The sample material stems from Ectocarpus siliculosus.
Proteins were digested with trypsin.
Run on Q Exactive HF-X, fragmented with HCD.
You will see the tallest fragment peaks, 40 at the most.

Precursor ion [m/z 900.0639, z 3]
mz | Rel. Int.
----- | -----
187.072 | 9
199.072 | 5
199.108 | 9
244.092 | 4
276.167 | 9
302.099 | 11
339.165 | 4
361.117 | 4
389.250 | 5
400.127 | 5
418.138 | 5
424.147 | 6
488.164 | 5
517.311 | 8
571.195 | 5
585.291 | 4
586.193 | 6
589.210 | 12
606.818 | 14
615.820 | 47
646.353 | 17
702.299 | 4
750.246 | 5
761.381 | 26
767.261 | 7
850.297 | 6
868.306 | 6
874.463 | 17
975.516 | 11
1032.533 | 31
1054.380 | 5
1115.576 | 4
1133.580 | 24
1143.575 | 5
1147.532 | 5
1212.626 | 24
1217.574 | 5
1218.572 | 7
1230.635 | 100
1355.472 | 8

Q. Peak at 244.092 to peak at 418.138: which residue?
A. The gap is 174.046, which matches cysteine (C) with propionamide, residue mass 174.046.

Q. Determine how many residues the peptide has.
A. Peptide length = 24 residues.

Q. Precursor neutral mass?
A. The neutral mass is 2697.170 Da, from (m/z − 1.00728) × 3.

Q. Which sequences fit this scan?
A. {"ENC[Propionamide]EGYTGEGEDLPTGTLDEQITR": "90%"}

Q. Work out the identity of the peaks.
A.
  187.072 int. EG
  199.108 int. PT
  244.092 b2
  276.167 y2
  302.099 int. GED
  361.117 int. C[Propionamide]EG
  389.250 y3
  400.127 b3-H2O
  418.138 b3
  517.311 y4
  585.291 int. PTGTLD
  586.193 b5-H2O
  606.818 y11-H2O(2+)
  615.820 y11(2+)
  646.353 y5
  750.246 b6-NH3
  761.381 y6
  767.261 b6
  850.297 b7-H2O
  874.463 y7
  975.516 y8
  1032.533 y9
  1054.380 b9
  1115.576 y10-H2O
  1133.580 y10
  1212.626 y11-H2O
  1230.635 y11
  1355.472 b12

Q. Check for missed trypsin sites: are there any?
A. There are none.

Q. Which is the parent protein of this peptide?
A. Uncharacterized protein (Esi_0103_0021, D8LCE7), residues 135 to 158.